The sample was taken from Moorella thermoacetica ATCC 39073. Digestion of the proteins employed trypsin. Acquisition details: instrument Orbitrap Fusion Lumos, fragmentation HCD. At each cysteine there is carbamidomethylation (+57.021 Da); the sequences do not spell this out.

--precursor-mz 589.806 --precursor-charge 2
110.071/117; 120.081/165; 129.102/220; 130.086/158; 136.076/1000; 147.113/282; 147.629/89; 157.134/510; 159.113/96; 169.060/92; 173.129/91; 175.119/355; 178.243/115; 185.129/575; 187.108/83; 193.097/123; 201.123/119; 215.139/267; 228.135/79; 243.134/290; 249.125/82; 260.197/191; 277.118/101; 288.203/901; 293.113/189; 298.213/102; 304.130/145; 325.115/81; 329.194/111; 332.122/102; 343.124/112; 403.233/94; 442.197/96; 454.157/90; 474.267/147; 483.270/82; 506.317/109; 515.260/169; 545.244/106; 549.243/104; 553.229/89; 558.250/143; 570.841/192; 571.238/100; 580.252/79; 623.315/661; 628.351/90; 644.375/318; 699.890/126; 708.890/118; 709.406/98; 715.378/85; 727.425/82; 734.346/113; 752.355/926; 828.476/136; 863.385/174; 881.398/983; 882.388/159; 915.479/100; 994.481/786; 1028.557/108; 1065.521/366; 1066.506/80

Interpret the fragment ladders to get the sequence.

The precursor at m/z 589.806, charge 2+, has a neutral mass of 1177.597 Da.

The y ions, taken from the C-terminus, build up from water plus a proton (19.018):
y1 175.119: +156.101 = R
y2 288.203: +113.084 = L/I
y3 403.233: +115.030 = D
y5 623.315: +220.082 = possibly G + Y
y6 752.355: +129.040 = E
y7 881.398: +129.043 = E
y8 994.481: +113.083 = L/I
y9 1065.521: +71.040 = A
What is left from the last y ion to MH+: 113.08 = L/I

b ladder (N-terminus first), start = proton (1.007):
b2 185.129: +184.122 = possibly A + L/I
b3 298.213: +113.084 = L/I

The steps fix LALEE{220.082}DLR, where a mass stands for residues that they leave open. Read L as L or I.

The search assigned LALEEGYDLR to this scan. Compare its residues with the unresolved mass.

GY accounts for the 220.082 gap (calc. 220.085).
Calculated mass 1177.598 Da; observed 1177.597 Da.

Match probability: 99%
Fragment matches: 136.076 = imm(Y), 157.134 = a2, 175.119 = y1, 185.129 = b2, 215.139 = int LE-28, 243.134 = int LE, 288.203 = y2, 298.213 = b3, 403.233 = y3, 623.315 = y5, 734.346 = y6-18, 752.355 = y6, 863.385 = y7-18, 881.398 = y7, 994.481 = y8, 1065.521 = y9